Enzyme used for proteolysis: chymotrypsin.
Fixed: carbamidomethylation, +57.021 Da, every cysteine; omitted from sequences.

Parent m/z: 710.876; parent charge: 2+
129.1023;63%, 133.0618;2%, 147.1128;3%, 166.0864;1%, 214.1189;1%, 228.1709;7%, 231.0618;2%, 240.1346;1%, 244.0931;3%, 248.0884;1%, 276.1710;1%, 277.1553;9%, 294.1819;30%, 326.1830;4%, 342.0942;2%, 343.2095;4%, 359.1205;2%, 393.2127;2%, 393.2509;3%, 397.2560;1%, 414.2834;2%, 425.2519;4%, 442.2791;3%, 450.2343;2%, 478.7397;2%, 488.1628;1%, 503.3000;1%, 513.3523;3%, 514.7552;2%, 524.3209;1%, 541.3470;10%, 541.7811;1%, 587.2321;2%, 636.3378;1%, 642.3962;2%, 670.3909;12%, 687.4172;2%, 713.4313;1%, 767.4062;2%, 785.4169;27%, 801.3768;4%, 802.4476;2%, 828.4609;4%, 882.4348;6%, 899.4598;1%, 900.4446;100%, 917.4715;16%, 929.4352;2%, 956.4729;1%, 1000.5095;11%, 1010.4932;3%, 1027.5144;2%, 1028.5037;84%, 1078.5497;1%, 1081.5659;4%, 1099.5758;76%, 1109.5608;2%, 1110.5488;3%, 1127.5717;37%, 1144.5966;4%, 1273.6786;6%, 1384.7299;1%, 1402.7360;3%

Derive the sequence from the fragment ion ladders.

The 2+ precursor ion, m/z 710.876, has neutral mass 1419.737 Da.

y ions: C-terminus first, starting mass water plus a proton (19.018):
y1 166.0864: +147.0686 = F
y2 294.1819: +128.0955 = K
y3 393.2509: +99.0690 = V
y5 636.3378: +243.0869 = maybe D + Q, or E + N, or G + W; order not shown
y(n) 1078.5497: +442.2119 = a stretch of undetermined residues
Intact peptide (MH+) less the final y ion: 342.20 = maybe R + W; order not shown

Reading the b ions from the N-terminus, with a proton (1.007) as the start:
b(n) 343.2095: +342.2022 = a stretch of undetermined residues
b(n) 442.2791: +99.0696 = V
b(n) 541.3470: +99.0679 = V
b(n) 670.3909: +129.0439 = E
b(n) 785.4169: +115.0260 = D
b(n) 900.4446: +115.0277 = D
b(n) 1028.5037: +128.0591 = Q
b(n) 1127.5717: +99.0680 = V
From the last b ion up to MH+ less water: 275.16 = maybe F + K; order not shown

Partial sequence: [342.2022 Da]VVEDDQVKF.

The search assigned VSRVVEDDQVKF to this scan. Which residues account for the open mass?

The gap of 342.2022 is VSR, calculated 342.202.
Whole peptide: calculated 1419.736 Da, measured 1419.737.

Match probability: 99%
Peaks accounted for:
y1	166.0864
internal VK	228.1709
internal DD	231.0618
internal DQ	244.0931
y2-H2O	276.1710
y2-NH3	277.1553
y2	294.1819
b3-NH3	326.1830
b3	343.2095
internal DDQ	359.1205
b7^2	393.2127
y3	393.2509
a4	414.2834
b4-NH3	425.2519
b4	442.2791
internal EDDQ	488.1628
y4-H2O	503.3000
a5	513.3523
b9^2	514.7552
b5-NH3	524.3209
b5	541.3470
y5	636.3378
a6	642.3962
b6	670.3909
b7-H2O	767.4062
b7	785.4169
b8-H2O	882.4348
b8	900.4446
a9	1000.5095
b9-H2O	1010.4932
b9	1028.5037
y9	1078.5497
a10	1099.5758
b10-H2O	1109.5608
b10-NH3	1110.5488
b10	1127.5717